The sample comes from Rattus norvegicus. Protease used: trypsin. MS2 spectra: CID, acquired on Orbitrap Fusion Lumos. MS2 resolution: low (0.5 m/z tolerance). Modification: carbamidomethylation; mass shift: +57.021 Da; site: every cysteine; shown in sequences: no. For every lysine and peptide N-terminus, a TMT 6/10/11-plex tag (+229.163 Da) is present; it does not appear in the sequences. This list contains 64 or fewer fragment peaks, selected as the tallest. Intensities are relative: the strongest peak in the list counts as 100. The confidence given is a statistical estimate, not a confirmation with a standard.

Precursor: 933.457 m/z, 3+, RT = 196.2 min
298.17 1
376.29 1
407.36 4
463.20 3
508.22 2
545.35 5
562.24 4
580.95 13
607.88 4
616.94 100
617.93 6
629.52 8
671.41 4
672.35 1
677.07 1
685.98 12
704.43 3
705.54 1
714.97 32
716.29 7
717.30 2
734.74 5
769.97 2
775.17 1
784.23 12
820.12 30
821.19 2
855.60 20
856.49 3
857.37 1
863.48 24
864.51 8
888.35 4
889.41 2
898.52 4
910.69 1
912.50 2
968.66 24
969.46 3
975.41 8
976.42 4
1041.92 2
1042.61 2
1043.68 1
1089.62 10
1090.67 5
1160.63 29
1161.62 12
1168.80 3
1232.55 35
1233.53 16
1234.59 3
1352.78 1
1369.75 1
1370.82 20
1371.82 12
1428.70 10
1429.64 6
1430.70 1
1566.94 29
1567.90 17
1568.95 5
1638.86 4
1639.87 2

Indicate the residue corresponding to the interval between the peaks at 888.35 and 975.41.
Peak-to-peak difference 87.06; matches serine (S), residue mass 87.03.

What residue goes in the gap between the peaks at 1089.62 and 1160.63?
Taking the difference yields 71.01, in agreement with alanine (A), residue mass 71.04.

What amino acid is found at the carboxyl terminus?
Tyrosine, Y.

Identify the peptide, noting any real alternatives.
1. VTGTQFPEAPLPVPCSPNDVSHGY [0.99]

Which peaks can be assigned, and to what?
y4 at 463.20, y5 at 562.24, b9++ at 580.95, y11++ at 616.94, b11++ at 685.98, y13++ at 714.97, b13++ at 784.23, y15++ at 820.12, y16++ at 855.60, b6 at 863.48, b6 iso1 at 864.51, y8 at 888.35, y8 iso1 at 889.41, y18++ at 968.66, y9 at 975.41, y9 iso1 at 976.42, y19++ at 1041.92, b8 at 1089.62, b8 iso1 at 1090.67, b9 at 1160.63, b9 iso1 at 1161.62, b20++ at 1168.80, y11 at 1232.55, y11 iso1 at 1233.53, b11 at 1370.82, b11 iso1 at 1371.82, y13 at 1428.70, y13 iso1 at 1429.64, b13 at 1566.94, b13 iso1 at 1567.90, y15 at 1638.86, y15 iso1 at 1639.87

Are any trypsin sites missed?
No site was missed.

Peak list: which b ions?
b6, b8, b9, b11, b13 and b20.

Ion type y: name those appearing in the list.
y4, y5, y8, y9, y11, y13, y15, y16, y18 and y19.

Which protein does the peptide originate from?
Bifunctional epoxide hydrolase 2 (Ephx2, P80299), residues 216 to 239.